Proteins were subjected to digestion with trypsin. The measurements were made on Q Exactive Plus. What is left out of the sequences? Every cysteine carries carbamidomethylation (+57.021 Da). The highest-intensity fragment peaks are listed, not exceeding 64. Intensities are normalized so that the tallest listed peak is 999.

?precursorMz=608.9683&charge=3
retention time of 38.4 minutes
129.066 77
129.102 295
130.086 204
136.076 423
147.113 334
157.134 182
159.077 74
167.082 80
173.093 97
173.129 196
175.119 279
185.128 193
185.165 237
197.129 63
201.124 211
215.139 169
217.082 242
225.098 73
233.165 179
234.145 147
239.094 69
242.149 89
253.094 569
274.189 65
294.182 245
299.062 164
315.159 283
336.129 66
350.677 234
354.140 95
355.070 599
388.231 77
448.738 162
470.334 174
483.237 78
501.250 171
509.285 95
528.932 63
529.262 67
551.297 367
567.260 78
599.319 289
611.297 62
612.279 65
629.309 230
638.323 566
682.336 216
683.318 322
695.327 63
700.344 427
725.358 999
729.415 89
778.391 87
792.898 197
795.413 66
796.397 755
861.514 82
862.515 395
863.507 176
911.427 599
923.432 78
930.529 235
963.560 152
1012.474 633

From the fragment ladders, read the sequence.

For the precursor at m/z 608.9683 in charge state 3+, the neutral mass is 1823.883 Da.

y fragments, read from the C-terminus, starting with one water and one proton (19.018):
y1 175.119: +156.101 = R
y2 274.189: +99.070 = V
y3 388.231: +114.042 = N
y4 551.297: +163.066 = Y
y5 638.323: +87.026 = S
y6 725.358: +87.035 = S
y7 796.397: +71.039 = A
y8 911.427: +115.030 = D
y9 1012.474: +101.047 = T
Between the last y ion and the whole peptide (MH+): 812.42 = a gap that this step does not resolve

Starting from a proton (1.007), the b series reads from the N-terminus:
b 501.250: +500.243 = a gap that this step does not resolve
b 629.309: +128.059 = Q
b 700.344: +71.035 = A

The complement of y 1012.474 lies 113.08 from b 700.344: L/I

Partial sequence: [500.243 Da]QALTDASSYNVR. L stands for leucine or isoleucine, which have the same mass.

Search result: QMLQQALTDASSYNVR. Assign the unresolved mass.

QMLQ weighs 500.242, for the gap of 500.243.
Its calculated mass is 1823.884 Da, and the precursor gives 1823.883.

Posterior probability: 99%
Annotated peaks: 175.119 = y1+ +R; 274.189 = y2+ +V; 388.231 = y3+ +N; 551.297 = y4+ +Y; 638.323 = y5+ +S; 725.358 = y6+ +S; 796.397 = y7+ +A; 911.427 = y8+ +D; 1012.474 = y9+ +T; 501.250 = b4+; 629.309 = b5+ +Q; 700.344 = b6+ +A; 778.391 = y7-H2O+; 483.237 = b4-H2O+; 611.297 = b5-H2O+; 612.279 = b5-NH3+; 682.336 = b6-H2O+; 683.318 = b6-NH3+; 795.413 = b7-H2O+; 157.134 = int. AL-CO; 159.077 = int. AS; 185.128 = int. AL; 197.129 = int. LT-H2O; 215.139 = int. LT; 217.082 = int. TD; 242.149 = int. LQ; 136.076 = Imm-Y